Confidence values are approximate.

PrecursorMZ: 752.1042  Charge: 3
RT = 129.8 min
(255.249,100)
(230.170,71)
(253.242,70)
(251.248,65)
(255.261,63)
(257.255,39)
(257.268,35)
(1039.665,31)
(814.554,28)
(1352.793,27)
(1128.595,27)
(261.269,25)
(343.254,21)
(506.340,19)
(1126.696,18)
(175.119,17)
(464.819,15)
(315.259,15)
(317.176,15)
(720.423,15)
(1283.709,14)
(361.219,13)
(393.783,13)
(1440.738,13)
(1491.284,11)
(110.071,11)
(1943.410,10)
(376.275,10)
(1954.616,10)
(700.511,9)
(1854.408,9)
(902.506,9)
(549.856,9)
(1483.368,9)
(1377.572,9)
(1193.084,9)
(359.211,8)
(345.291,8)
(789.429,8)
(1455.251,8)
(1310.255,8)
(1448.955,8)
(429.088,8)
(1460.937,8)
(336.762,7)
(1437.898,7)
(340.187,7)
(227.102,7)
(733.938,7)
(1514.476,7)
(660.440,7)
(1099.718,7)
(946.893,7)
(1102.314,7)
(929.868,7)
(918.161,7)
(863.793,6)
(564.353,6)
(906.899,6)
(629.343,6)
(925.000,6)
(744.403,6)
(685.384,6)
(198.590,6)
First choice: (+229.16)-LK(+229.16)NPQSPELWLESVR (prob. 99%)
Elemental formula: C97[13C]8H170N24[15N]2O28
Calculated monoisotopic mass: 2253.2887 Da
Mass error: +0.9 ppm
Explained intensity: 29%
Backbone bonds with an ion: 9 of 14
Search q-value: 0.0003
Source protein: Pre-mRNA-processing factor 6 (A0A3Q2E2N6)
Protein positions: 799-813
Protein's organism: Cyprinodon variegatus
Stretches of unproven order: P4-Q5, P7-E8, W10-E12, S13-V14
Peak labels:
  175.119 y1
  361.219 y3
  789.429 y6
  902.506 y7
  1128.595 y9
  1440.738 y12
  343.254 b1
  700.511 b2
  814.554 b3
  1039.665 b5
  1126.696 b6
  1352.793 b8
  315.259 a1
  340.187 int(PEL)
  230.170 whole tag

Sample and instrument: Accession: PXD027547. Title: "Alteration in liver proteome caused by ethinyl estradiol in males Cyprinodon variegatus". Taxon: Cyprinodon variegatus. The sample: run type: fraction series; material: liver; sex: male; TMT mix: 5 ethinyl estradiol 100 ng/L pools and 5 solvent control (DMSO) pools; time: 7 days exposure. For digestion, trypsin was used. The mass spectrometer used for acquisition was LTQ Orbitrap Elite.